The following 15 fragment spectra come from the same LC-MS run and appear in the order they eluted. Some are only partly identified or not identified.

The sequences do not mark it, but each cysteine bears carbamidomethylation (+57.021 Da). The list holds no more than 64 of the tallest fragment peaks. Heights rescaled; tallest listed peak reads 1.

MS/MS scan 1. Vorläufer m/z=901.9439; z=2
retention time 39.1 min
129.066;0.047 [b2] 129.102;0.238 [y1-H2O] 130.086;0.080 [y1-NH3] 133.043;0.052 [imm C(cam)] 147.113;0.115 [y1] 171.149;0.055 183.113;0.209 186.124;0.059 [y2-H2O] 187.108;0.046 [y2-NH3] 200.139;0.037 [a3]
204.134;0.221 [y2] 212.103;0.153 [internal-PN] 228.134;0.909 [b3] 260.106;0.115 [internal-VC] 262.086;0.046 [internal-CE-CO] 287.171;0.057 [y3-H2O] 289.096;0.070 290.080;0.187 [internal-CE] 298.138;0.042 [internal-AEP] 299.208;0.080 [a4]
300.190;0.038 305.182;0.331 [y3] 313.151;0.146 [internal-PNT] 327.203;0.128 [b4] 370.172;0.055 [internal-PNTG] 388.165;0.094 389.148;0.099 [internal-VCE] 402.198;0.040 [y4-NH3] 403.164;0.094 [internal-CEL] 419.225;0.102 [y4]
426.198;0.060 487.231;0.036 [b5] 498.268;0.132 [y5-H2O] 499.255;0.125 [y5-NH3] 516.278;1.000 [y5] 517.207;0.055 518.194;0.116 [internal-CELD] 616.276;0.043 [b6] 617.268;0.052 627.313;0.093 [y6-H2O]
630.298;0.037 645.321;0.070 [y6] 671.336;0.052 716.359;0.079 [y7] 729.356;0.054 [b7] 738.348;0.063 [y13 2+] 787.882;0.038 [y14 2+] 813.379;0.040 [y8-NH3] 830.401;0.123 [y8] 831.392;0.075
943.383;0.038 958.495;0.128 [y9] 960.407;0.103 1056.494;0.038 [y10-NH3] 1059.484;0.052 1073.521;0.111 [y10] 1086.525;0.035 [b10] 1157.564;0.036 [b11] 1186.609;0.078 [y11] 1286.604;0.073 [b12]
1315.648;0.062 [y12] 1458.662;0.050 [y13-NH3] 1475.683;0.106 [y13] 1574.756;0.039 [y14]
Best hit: GAVVCELDKNAEPNTGK with an M+1 precursor (confident, 99%)
Matched intensity: 86%; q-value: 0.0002; Taxon: Treponema denticola

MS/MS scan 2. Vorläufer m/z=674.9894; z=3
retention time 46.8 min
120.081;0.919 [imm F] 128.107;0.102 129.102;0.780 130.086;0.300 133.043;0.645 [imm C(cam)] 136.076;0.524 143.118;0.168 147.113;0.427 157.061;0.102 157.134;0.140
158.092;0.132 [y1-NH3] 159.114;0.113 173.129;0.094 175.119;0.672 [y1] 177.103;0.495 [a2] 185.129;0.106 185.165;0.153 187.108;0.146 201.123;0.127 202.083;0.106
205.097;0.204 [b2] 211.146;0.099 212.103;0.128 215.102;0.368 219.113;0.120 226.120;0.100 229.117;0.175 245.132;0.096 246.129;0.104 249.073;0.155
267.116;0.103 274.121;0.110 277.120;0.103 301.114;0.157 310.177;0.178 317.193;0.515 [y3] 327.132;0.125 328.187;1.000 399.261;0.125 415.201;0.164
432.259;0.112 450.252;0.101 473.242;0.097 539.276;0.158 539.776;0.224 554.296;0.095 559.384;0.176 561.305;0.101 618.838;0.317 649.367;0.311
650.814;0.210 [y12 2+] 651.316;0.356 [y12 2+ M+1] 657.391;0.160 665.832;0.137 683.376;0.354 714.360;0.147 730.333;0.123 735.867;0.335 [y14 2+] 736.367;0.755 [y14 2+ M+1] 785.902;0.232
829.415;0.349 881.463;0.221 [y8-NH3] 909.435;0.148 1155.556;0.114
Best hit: GFCSVGIGCGQPNRVDAAR with an M+2 precursor (tentative, 55%); else GFCSVGIGCGQ(+0.98)PNRVDAAR with an M+1 precursor (doubtful, 15%); else GFCSVGIGCGQPN(+0.98)RVDAAR with an M+1 precursor (doubtful, 10%)
Taxon: Treponema denticola

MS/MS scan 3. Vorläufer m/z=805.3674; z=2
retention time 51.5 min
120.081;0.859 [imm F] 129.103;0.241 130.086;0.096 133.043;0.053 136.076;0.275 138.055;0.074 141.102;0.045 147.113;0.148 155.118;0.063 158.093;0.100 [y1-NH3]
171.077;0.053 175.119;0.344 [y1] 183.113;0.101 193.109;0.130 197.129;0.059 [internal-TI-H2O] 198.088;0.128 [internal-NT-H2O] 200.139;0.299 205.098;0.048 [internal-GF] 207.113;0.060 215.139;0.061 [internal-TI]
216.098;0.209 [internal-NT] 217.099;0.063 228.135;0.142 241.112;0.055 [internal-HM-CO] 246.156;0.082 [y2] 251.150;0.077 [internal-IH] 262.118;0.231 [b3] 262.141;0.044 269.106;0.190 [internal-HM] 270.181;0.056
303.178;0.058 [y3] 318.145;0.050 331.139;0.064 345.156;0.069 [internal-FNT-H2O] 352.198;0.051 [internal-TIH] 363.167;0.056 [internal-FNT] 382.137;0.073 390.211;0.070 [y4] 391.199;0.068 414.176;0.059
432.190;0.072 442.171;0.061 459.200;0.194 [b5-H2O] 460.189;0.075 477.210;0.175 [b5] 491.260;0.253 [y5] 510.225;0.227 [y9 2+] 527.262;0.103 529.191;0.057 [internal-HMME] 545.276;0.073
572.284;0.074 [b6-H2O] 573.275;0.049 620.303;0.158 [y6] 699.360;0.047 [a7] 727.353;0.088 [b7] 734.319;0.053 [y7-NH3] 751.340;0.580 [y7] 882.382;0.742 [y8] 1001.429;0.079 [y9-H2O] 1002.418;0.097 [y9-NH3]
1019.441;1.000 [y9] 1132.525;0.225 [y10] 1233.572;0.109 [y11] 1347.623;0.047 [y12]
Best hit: GGFNTIHMMETSGAR with an M+1 precursor (confident, 99%)
Matched intensity: 72%; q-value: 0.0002; Taxon: Treponema denticola

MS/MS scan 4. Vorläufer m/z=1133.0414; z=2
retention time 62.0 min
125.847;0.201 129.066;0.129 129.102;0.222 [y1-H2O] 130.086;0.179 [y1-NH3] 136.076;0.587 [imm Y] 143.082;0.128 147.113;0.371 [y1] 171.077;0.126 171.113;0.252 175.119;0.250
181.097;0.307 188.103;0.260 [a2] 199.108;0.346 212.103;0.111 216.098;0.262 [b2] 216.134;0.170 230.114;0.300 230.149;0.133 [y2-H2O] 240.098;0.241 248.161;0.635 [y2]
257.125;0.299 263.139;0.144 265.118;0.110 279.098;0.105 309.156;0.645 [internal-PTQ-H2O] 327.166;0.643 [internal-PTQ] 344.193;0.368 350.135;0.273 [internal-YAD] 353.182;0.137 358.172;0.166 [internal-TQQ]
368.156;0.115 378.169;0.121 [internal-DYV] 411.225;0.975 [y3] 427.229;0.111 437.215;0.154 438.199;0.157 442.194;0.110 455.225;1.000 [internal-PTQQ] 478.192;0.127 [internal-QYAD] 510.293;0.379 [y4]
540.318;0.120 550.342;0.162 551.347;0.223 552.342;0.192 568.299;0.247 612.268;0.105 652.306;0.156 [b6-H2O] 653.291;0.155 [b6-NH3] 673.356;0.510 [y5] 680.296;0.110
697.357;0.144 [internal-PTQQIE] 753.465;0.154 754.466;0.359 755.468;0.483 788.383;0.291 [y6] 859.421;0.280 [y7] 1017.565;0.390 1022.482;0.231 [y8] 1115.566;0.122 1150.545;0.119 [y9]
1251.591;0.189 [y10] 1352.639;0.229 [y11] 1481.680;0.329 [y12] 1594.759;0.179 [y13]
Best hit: NTPTQQIETTQYADYVYTK with an M+1 precursor (confident, 99%)
Matched intensity: 58%; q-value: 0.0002; Taxon: Treponema denticola

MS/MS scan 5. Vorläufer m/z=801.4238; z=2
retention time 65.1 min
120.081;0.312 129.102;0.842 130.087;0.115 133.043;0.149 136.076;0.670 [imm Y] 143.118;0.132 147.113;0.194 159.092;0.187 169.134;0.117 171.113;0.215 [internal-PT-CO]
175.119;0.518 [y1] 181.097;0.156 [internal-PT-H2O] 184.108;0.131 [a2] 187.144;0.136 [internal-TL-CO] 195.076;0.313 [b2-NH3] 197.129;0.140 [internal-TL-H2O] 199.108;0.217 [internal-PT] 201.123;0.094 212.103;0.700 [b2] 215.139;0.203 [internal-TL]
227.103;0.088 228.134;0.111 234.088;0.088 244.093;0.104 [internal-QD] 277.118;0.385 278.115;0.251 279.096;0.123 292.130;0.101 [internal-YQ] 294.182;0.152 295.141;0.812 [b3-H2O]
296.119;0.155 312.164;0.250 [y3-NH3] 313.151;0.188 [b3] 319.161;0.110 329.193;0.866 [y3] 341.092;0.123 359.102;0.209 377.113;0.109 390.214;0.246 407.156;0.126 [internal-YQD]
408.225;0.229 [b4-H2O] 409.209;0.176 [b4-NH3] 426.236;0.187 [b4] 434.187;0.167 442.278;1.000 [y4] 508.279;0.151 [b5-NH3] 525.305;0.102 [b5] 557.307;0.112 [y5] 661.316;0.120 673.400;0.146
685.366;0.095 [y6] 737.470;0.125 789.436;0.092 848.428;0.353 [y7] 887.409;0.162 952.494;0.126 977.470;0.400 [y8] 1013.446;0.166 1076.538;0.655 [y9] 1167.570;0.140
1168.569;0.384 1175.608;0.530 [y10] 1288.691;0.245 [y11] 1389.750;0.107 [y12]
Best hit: NPTLVVEYQDIPGR with an M+1 precursor (confident, 99%)
Matched intensity: 63%; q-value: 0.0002; Taxon: Treponema denticola

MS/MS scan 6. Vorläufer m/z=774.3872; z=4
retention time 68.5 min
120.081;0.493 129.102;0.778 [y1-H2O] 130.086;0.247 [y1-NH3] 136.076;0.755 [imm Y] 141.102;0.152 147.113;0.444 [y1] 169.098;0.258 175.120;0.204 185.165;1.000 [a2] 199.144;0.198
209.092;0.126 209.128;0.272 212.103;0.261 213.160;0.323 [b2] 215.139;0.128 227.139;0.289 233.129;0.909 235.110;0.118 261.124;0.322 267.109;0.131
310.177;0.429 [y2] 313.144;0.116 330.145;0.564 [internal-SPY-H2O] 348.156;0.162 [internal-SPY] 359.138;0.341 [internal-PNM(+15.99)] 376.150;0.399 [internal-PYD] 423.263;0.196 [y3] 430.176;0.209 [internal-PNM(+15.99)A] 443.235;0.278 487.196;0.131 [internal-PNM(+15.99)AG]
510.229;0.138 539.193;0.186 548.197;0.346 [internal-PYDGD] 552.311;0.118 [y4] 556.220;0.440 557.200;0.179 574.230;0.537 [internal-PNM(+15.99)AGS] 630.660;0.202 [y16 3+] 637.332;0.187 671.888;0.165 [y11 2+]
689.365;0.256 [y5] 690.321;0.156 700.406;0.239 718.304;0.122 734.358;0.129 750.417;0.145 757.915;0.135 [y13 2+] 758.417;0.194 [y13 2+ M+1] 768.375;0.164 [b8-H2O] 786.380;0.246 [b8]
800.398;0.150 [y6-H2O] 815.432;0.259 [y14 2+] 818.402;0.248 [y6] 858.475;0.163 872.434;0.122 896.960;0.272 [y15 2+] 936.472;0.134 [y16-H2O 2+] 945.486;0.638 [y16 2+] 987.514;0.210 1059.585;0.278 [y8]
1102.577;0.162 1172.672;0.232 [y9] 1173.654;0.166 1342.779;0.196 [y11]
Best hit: LVPNM(+15.99)AGSPYSAPYDGDGLLLKEHELYK with an M+1 precursor (confident, 98%)
Matched intensity: 61%; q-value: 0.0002; Taxon: Treponema denticola

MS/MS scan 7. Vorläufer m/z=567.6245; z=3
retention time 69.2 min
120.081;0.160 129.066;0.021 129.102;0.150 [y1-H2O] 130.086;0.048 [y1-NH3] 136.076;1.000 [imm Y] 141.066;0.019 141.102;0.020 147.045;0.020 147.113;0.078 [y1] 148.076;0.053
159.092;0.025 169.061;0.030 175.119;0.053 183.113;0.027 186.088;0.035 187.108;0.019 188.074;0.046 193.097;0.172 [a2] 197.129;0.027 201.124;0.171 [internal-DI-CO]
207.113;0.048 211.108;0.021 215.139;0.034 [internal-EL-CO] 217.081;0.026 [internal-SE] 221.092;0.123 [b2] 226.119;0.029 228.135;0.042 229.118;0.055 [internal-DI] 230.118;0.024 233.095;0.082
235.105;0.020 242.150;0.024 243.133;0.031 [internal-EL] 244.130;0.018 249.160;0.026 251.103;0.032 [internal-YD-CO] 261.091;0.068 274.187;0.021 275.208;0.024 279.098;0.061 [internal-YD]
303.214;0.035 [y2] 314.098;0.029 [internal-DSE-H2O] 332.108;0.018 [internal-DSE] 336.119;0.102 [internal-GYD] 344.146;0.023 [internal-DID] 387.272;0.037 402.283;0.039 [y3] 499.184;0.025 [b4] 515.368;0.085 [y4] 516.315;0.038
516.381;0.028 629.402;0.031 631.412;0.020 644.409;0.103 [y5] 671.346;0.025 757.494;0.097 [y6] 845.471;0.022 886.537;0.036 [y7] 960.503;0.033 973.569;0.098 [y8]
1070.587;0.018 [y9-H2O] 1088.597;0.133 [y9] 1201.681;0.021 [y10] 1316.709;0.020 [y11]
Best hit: YGYDIDSELELVRK with an M+1 precursor (confident, 99%)
Matched intensity: 70%; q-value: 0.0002; Taxon: Treponema denticola

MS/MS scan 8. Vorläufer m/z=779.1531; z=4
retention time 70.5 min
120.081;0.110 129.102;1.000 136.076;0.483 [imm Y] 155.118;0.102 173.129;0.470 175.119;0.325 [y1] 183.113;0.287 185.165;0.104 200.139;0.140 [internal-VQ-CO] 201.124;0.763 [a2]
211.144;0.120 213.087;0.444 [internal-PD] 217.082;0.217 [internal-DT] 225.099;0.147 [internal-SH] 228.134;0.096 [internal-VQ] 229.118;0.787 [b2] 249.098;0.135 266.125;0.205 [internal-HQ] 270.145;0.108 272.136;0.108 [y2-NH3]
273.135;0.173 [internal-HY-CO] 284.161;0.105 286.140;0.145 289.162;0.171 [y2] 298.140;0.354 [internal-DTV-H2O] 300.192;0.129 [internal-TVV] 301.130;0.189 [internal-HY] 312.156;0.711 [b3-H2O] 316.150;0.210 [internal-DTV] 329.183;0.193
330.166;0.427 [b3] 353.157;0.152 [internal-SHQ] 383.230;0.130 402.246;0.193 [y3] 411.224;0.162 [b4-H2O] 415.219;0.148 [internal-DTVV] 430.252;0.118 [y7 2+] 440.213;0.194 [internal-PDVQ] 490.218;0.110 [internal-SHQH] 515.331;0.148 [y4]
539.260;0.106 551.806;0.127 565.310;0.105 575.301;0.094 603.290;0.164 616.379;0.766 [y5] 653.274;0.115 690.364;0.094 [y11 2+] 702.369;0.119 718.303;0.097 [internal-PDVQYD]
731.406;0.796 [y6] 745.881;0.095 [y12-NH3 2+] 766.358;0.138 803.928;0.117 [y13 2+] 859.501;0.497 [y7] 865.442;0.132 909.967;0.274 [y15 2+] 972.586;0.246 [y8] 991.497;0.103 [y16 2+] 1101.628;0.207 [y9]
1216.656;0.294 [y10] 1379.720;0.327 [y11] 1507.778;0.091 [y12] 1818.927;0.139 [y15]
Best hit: IDTVVLSHQHYPDVQYDELKDTLINR with an M+2 precursor (confident, 99%)
Matched intensity: 74%; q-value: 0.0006; Taxon: Treponema denticola

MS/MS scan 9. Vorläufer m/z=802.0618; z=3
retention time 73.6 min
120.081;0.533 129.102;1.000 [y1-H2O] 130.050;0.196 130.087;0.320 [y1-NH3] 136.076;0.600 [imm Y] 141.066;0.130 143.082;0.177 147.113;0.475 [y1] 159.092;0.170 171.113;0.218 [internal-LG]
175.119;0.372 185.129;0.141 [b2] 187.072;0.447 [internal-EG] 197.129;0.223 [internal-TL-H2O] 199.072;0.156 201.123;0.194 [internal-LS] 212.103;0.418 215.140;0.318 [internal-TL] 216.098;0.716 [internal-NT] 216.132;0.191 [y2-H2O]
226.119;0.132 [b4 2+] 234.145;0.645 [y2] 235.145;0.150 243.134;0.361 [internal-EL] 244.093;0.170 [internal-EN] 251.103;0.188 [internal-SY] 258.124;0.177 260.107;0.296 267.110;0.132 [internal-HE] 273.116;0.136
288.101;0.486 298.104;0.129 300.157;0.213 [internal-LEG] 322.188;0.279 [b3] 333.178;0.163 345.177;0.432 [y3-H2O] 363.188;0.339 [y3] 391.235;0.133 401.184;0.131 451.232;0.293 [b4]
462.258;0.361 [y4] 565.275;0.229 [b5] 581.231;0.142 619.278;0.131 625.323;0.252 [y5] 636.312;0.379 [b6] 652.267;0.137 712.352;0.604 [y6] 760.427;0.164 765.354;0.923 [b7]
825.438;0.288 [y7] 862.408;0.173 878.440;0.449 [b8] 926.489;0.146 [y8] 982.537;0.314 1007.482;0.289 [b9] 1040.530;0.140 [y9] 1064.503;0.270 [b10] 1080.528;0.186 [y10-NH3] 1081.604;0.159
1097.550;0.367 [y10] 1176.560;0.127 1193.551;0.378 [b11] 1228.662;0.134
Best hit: IAHENAELEGELGNTLSYVESK with an M+1 precursor (confident, 99%)
Matched intensity: 71%; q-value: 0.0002; Taxon: Treponema denticola

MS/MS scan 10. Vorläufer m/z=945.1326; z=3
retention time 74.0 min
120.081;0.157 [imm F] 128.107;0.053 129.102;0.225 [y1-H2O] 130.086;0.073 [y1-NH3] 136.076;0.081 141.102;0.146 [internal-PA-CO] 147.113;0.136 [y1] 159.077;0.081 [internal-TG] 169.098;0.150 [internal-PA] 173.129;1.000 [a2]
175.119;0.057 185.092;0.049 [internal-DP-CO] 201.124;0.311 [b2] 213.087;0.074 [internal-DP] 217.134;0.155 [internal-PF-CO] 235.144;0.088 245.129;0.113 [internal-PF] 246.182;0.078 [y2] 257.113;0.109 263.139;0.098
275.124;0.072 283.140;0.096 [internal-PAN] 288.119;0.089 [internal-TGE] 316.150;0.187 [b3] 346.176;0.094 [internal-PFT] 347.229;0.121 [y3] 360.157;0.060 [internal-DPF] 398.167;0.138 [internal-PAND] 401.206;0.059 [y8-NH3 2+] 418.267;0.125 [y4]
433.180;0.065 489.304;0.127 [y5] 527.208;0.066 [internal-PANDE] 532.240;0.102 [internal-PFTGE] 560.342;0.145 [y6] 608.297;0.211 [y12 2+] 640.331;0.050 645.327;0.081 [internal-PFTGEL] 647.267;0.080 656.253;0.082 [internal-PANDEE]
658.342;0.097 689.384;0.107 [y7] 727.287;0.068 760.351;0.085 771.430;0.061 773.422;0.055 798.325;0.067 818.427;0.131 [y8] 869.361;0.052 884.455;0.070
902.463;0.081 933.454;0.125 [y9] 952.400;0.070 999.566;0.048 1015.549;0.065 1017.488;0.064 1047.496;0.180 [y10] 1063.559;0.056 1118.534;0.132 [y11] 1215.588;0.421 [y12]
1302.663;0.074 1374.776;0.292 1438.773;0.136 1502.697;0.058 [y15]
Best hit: TVDPFTGELKEISAEPANDEEAAATVK with an M+1 precursor (confident, 99%)
Matched intensity: 72%; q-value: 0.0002; Taxon: Treponema denticola

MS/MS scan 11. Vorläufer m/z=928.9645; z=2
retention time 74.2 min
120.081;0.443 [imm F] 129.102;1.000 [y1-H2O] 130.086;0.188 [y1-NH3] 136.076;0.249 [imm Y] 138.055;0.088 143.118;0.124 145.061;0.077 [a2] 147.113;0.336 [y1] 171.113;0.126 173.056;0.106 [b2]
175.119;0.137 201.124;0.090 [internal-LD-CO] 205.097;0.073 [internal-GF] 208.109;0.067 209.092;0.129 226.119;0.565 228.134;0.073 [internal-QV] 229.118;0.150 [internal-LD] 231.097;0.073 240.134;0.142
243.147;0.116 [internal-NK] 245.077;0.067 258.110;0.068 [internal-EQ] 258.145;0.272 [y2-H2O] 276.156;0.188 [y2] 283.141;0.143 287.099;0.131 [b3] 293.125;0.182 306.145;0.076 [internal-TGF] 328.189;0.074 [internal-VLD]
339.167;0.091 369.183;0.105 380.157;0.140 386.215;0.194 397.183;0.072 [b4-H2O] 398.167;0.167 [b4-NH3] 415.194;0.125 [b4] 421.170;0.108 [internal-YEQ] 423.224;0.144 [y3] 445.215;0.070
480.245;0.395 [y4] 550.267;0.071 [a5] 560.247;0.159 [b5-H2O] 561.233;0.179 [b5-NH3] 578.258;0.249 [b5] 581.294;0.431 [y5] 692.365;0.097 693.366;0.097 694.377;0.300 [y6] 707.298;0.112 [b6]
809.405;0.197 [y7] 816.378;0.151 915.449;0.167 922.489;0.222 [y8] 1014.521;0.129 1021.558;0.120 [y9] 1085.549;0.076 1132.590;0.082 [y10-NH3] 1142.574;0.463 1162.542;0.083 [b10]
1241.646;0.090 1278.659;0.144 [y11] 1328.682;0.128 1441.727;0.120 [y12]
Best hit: N(+0.98)GNKYEQVLDITGFEK with an M+1 precursor (fairly confident, 85%)
Matched intensity: 65%; Taxon: Treponema denticola

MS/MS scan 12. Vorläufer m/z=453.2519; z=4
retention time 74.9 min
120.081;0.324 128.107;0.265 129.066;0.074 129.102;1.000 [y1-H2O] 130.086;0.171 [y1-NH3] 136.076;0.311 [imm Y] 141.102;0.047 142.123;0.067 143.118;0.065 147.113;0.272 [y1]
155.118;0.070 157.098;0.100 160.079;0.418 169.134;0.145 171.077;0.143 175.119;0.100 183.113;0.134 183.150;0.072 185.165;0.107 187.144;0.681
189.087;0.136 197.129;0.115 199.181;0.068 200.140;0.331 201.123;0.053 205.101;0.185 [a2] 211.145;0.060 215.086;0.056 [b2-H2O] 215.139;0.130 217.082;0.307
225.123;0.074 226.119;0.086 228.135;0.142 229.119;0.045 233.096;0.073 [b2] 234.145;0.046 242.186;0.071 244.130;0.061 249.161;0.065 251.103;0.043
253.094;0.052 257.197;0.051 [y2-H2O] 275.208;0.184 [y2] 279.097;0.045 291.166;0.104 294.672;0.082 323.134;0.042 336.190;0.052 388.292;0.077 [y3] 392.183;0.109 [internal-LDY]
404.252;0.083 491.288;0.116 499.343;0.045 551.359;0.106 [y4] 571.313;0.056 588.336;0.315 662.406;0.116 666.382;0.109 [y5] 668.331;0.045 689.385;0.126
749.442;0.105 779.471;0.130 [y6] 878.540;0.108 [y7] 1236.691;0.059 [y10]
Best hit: MTINIDDKVLDYLKK with an M+1 precursor (confident, 98%)
Matched intensity: 33%; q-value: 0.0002; Taxon: Treponema denticola

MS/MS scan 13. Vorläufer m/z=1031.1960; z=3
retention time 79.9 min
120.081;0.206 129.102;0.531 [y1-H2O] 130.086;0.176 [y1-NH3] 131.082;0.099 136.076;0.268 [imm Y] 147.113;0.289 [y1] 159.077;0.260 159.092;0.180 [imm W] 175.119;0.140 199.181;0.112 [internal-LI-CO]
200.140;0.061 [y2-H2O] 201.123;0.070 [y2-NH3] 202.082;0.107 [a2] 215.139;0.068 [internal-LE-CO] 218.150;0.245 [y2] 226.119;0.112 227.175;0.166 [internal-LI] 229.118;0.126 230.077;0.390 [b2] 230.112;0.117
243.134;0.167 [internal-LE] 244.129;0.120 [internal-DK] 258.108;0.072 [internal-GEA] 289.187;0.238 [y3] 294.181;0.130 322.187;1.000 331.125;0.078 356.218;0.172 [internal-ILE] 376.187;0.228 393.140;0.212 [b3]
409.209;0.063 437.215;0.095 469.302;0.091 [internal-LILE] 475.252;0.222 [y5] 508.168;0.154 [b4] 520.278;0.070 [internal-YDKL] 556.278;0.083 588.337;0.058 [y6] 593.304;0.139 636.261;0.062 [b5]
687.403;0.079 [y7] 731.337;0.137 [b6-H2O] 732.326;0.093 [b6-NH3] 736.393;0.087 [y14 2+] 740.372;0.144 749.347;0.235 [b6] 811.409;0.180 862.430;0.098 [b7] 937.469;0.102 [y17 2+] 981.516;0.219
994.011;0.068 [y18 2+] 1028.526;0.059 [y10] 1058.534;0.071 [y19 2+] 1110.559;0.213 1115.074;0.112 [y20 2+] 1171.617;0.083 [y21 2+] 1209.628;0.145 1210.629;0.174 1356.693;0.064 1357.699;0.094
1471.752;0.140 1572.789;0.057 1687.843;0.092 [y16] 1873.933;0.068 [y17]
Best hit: NDYDKLILEIWTDSTVRPEDVLGEAAK with an M+1 precursor (confident, 99%)
Matched intensity: 57%; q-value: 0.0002; Taxon: Treponema denticola

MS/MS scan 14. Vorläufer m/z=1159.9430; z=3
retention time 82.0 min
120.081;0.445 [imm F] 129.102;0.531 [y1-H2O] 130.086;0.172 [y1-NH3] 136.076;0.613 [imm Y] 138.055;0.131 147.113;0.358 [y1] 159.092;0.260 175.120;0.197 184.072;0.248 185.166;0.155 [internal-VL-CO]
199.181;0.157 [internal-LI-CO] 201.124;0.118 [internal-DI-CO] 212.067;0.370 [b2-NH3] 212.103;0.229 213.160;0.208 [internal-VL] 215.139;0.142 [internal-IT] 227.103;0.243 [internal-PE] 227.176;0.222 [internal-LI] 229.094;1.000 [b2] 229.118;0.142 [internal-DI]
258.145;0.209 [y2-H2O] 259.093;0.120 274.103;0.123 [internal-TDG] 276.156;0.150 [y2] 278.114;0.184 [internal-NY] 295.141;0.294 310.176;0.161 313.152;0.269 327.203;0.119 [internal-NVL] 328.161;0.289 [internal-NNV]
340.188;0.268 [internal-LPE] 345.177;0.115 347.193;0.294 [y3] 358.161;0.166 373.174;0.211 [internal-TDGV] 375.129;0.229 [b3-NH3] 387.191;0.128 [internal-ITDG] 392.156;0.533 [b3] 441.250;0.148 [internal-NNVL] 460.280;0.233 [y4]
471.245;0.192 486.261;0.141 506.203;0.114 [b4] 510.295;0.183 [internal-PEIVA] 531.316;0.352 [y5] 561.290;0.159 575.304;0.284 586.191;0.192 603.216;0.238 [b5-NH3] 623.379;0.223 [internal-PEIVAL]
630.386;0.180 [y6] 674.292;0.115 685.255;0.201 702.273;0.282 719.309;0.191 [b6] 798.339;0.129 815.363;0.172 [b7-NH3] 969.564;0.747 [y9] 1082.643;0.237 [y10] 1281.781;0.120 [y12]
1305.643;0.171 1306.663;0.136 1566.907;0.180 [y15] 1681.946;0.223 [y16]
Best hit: NNYNNVLIITDGVFSMDGDIAKLPEIVALAEK with an M+1 precursor (fairly confident, 90%)
Matched intensity: 73%; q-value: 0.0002; Taxon: Treponema denticola

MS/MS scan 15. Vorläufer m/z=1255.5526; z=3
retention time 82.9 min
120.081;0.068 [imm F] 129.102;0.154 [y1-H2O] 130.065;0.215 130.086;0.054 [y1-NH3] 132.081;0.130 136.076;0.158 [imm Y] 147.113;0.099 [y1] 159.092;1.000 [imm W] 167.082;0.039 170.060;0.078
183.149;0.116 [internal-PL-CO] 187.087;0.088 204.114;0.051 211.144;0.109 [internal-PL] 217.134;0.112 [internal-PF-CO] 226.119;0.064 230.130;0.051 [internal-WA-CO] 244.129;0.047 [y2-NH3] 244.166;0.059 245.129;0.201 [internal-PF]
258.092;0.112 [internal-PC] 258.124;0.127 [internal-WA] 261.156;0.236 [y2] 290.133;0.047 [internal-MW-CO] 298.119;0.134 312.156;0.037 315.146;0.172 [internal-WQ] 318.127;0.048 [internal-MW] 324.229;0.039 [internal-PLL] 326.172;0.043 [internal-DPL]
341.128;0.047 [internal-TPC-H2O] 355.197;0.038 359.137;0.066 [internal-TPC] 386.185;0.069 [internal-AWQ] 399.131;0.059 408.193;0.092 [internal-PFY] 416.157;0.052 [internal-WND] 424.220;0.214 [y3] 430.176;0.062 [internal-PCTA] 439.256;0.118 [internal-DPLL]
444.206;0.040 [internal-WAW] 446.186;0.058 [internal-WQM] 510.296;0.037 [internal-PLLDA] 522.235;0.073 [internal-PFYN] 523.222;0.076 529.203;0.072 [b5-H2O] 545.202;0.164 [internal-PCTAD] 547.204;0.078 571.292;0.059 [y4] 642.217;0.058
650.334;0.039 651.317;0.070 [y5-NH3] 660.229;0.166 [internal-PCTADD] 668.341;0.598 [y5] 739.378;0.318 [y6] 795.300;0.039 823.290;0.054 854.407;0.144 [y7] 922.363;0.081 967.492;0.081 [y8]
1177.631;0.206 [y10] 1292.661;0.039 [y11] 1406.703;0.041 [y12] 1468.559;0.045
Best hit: WSDGTPCTADDYVWAWQMWNDPLLDAPFYNK with an M+2 precursor (fairly confident, 90%)
Matched intensity: 80%; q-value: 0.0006; Taxon: Treponema denticola

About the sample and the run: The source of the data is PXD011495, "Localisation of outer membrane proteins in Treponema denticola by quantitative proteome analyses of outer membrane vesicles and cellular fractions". Organism(s): Treponema denticola ATCC 35405. Recorded for this sample: strain: ATCC 35405. Peptides were produced with trypsin as the protease. Spectra were acquired by HCD fragmentation; the instrument was Q Exactive.